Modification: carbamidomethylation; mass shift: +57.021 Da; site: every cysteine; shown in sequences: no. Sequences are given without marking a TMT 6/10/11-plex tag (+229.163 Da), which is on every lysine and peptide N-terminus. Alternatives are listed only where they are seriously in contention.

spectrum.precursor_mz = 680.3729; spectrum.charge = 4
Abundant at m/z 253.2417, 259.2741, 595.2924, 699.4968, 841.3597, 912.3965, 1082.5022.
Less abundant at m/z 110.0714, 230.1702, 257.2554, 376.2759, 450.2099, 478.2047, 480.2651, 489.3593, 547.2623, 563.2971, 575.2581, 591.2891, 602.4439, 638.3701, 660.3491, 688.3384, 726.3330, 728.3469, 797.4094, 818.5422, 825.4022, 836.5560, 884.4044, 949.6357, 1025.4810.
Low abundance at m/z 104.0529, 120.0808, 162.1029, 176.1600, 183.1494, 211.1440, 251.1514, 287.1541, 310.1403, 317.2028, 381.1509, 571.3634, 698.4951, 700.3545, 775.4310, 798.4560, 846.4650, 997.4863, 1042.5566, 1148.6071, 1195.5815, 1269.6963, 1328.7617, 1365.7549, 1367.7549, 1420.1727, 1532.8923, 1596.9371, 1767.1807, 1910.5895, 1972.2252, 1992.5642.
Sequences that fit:
  SYDMDALGIPPDAGHLHPLLK (0.99)
PTMs: only the fixed ones
Calculated monoisotopic mass: 2717.4617 Da
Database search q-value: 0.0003
Source protein: phenylalanine--tRNA ligase (MGAL_10B027960, A0A8B6EBF2)
Position in protein: 203-223
Taxon: Mytilus galloprovincialis
Residues the ladder does not order: P10-H15
What each peak is: y4 699.50, b5 841.36, b6 912.40, b8 1082.50, b3 595.29, y1 376.28, b7 1025.48, y5 836.56, immonium H 110.07, whole tag 230.17, y3 602.44, y2 489.36, internal PPDAGH 575.26, b4 726.33, internal PDAGHL 591.29, internal PDAGH 478.20, b2 480.27, y6 949.64, a6 884.40, internal IP-CO 183.15, internal IP 211.14, a7 997.49, b9 1195.58, b1 317.20, immonium M 104.05, internal PPD 310.14, internal DAGH 381.15, internal HL 251.15

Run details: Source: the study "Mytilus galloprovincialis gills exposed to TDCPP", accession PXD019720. The sample was sourced from Mytilus galloprovincialis. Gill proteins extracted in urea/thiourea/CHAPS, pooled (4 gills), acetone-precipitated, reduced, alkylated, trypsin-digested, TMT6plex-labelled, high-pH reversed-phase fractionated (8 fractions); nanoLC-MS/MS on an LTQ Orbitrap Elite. Conditions of this sample: run type: fraction series; material: gills; mixed conditions: control, solvent control (acetone) and TDCPP 10 µg/L at 7 and 28 days; extract: high pH reversed-phase peptide fraction; fraction: fraction 5. Enzymatic digestion was performed using trypsin. The mass spectrometer was LTQ Orbitrap Elite.